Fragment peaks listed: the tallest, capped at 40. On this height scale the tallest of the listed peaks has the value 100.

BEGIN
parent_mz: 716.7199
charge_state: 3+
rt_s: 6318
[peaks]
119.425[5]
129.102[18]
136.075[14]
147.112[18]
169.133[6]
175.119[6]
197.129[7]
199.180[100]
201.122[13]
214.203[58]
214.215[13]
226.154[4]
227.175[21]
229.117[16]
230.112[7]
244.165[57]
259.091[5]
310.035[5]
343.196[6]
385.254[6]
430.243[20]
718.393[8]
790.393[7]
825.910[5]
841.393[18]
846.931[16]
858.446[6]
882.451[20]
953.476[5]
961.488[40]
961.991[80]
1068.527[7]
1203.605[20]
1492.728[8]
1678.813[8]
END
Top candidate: LISAAIEQNHDDKGIIWPK
Assignment confidence: 0.90
PTMs: none
Elemental formula: C97H154N26O29
Intensity explained: 66%
Backbone bonds with an ion: 8 of 18
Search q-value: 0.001
Protein match: Proline--tRNA ligase (proS, B9LA07)
Order not shown by the fragments: S3-A4, E7-G14
Fragment annotation: {"y1-18": 129.10, "y1": 147.11, "a2": 199.18, "IS internal": 201.12, "y2-18": 226.15, "b2": 227.18, "SAA internal": 230.11, "y2": 244.17, "ISAA internal": 343.20, "y3": 430.24, "y13^2": 790.39, "y14^2": 846.93, "y15^2": 882.45, "y17^2": 961.49, "y17^2 isotope": 961.99, "b14": 1492.73}

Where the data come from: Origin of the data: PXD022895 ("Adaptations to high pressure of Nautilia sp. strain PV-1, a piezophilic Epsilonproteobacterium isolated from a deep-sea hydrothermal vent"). The sample originates from Nautilia sp. PV-1. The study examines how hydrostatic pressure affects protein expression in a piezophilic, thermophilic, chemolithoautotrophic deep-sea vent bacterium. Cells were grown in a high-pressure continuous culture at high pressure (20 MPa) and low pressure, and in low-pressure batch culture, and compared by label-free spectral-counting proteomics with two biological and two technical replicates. Cells lysed in Laemmli buffer with sonication and urea, SDS-PAGE gel bands trypsin-digested, peptides desalted on a precolumn and separated on a 75 µm nano column; label-free spectral counting on Q Exactive HF with nanoelectrospray. Proteolysis was carried out with trypsin. Spectra from Q Exactive HF.